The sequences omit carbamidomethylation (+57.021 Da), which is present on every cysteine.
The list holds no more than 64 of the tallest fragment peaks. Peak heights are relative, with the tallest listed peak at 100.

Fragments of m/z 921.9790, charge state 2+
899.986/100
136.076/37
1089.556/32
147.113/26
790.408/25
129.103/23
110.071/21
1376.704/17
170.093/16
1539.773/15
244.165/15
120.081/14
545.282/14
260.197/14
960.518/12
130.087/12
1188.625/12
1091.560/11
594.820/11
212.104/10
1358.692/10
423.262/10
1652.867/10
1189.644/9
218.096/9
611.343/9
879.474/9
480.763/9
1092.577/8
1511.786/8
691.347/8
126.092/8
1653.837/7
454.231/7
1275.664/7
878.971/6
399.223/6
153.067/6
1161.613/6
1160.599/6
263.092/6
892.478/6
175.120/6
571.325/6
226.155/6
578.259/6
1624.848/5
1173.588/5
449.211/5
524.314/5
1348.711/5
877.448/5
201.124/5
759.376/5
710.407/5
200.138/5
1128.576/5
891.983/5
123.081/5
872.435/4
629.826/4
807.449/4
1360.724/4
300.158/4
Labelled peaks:
147.113  y1
260.197  y2
423.262  y3
524.314  y4
611.343  y5
710.407  y6
449.211  b3
578.259  b4
691.347  b5
790.408  b6
129.103  y1-H2O
130.087  y1-NH3
136.076  imm(Y)
Proposed sequence: RYEEIVK[+86.0004]EVSTYIK
Confidence: high, 99%
PTMs: malonylation on K7 | Molecular formula: C83H131N19O28 | Monoisotopic mass: 1841.9411 Da | Precursor error: +1.3 ppm | Intensity explained: 26% | Bonds covered: 10 of 13 | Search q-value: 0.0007 | Protein: Elongation factor 1-alpha 1 (Eef1a1, P10126) | Location: 166-179 | Protein's organism: Mus musculus

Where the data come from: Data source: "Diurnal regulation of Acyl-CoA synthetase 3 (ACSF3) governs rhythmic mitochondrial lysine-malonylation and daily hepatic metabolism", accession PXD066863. The sample was taken from Mus musculus. Recorded for this sample: material: liver; genotype: Acsf3 knockdown (sh-Acsf3); time: 21 hour; extract: anti-malonyl-lysine antibody enrichment; spike-in: heavy SILAC liver reference mix. Peptides were generated by digestion with trypsin. How were the spectra acquired? On Orbitrap Exploris 480, using HCD.